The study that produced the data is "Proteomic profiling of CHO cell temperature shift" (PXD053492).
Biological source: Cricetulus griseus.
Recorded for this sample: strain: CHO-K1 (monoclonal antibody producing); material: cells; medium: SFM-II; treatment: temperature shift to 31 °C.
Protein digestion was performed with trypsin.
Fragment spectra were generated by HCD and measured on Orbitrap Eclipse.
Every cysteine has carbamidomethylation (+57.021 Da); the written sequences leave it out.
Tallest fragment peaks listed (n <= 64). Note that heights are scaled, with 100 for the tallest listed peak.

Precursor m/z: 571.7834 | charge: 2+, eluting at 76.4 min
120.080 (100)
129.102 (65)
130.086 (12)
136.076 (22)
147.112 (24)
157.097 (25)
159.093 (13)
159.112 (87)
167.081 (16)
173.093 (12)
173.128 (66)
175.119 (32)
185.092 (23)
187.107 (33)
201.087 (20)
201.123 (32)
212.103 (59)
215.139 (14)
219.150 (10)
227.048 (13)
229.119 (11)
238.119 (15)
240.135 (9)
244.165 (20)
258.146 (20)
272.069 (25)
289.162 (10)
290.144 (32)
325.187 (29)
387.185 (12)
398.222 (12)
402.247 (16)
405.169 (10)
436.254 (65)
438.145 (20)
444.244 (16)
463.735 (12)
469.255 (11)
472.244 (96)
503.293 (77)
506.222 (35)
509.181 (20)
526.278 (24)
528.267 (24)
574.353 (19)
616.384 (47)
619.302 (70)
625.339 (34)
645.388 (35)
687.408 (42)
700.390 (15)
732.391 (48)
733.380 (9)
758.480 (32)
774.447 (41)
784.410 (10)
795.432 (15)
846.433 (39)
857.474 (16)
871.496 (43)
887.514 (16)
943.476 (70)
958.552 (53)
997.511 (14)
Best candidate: CQ[-17.0265]PSAITLNR
Probability: 90%
Theoretical neutral mass: 1141.5550 Da | Precursor error: -2.4 ppm | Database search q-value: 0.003 | Measured neutral mass: 1141.552 Da
Ion assignments:
175.119 → y(1)
272.069 → b(2)
289.162 → y(2)
402.247 → y(3)
436.254 → y(8)(2+)
438.145 → b(4)-H2O
503.293 → y(4)
509.181 → b(5)-H2O
616.384 → y(5)
687.408 → y(6)
774.447 → y(7)
871.496 → y(8)